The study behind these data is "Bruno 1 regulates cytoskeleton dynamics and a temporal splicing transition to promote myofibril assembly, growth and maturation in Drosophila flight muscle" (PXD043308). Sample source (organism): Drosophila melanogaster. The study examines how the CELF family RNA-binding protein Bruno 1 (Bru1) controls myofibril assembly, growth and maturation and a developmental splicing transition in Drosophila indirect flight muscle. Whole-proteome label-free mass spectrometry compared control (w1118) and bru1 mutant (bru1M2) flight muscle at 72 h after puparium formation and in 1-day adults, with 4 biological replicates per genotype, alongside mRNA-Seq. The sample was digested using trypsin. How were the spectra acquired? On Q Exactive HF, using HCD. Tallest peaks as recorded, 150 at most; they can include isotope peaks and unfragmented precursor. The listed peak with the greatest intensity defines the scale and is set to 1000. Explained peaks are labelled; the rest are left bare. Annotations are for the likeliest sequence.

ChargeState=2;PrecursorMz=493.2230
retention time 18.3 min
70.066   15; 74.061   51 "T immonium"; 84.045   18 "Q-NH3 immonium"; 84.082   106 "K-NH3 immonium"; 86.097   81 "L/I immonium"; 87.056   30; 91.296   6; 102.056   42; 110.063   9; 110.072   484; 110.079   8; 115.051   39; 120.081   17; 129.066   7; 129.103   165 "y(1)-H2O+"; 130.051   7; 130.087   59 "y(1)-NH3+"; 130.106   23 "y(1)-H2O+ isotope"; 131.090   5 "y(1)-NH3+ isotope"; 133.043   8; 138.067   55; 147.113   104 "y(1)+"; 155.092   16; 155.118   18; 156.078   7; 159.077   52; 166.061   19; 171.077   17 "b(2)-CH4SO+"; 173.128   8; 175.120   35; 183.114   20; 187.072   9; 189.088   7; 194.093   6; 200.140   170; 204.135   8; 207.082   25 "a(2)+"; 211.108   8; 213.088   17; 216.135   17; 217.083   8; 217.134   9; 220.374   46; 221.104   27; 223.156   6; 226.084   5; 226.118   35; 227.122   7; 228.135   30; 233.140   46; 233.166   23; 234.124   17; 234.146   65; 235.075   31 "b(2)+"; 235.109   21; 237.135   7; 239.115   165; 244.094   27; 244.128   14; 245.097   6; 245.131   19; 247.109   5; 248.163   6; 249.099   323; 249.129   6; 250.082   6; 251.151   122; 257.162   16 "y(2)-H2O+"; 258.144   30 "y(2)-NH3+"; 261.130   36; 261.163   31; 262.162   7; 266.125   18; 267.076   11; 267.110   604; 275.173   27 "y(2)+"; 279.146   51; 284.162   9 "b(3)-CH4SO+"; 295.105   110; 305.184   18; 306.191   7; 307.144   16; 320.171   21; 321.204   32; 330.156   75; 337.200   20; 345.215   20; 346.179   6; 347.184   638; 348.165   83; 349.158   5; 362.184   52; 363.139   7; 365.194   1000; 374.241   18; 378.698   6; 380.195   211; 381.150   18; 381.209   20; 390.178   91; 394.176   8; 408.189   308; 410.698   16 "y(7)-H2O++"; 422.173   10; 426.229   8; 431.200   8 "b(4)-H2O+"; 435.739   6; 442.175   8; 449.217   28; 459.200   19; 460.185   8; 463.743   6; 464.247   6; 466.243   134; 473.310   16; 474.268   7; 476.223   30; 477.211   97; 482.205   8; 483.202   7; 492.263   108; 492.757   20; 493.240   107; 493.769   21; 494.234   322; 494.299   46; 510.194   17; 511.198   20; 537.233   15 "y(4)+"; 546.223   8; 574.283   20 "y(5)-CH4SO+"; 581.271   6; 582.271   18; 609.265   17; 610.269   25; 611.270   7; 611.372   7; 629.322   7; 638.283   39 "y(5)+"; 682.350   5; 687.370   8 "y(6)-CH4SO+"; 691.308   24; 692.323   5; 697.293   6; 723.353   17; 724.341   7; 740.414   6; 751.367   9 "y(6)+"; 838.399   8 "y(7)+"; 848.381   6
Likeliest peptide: M(ox)SLTM(ox)DQK
Confidence: strong, 90%
Monoisotopic mass: 984.4256 Da | Precursor mass error: +5.9 ppm | Backbone bonds with an ion: 6 of 7 | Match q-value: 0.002 | Precursor neutral mass: 984.431 Da
Looks chimeric with: GGEEHVLNK/2 at m/z 491.75, with b(2)+ 115.051, b(3)+ 244.094, y(3)+ 374.241, y(4)+ 473.310, b(5)+ 510.194, b(6)+ 609.265